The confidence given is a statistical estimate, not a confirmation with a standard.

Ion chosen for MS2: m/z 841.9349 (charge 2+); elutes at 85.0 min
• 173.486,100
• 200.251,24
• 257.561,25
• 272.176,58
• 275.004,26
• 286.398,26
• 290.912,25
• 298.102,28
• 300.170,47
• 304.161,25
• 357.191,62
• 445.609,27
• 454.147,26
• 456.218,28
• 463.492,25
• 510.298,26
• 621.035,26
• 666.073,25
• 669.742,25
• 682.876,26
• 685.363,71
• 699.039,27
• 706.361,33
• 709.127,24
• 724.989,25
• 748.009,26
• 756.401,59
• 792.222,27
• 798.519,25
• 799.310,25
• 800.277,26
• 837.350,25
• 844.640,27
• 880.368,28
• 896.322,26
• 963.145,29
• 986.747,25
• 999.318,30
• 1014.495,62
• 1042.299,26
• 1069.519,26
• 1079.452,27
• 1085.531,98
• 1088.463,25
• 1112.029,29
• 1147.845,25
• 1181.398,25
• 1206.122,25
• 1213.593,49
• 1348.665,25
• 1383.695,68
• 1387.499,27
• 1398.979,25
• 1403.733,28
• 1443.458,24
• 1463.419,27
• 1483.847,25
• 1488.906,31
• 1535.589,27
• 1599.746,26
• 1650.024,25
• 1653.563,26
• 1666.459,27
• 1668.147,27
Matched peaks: 1085.531 = y(11), 685.363 = y(6), 1383.695 = y(14), 357.191 = b(3), 1014.495 = y(10), 756.401 = y(7), 272.176 = a(2), 1213.593 = y(12), 300.170 = b(2), 304.161 = y(2)
Sequences that fit:
  WLGLQAGSNAPGNLER	99%
Mods: none | Molecular formula: C73H115N23O23 | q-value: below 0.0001 | Protein: Aminopeptidase N (CHLRE_17g736650v5, A0A2K3CRF7) | Location: 828-843 | Order not fixed by the main ion series: W1-L2, G7-N9, P11-L14, E15-R16

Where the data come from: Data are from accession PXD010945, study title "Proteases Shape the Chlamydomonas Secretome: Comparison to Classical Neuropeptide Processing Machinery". Biological source: Chlamydomonas reinhardtii. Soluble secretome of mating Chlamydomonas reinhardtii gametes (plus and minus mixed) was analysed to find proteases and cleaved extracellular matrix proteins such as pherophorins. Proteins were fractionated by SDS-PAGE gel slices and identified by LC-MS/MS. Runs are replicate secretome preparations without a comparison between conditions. Digested with trypsin. The spectra were recorded on Orbitrap Fusion.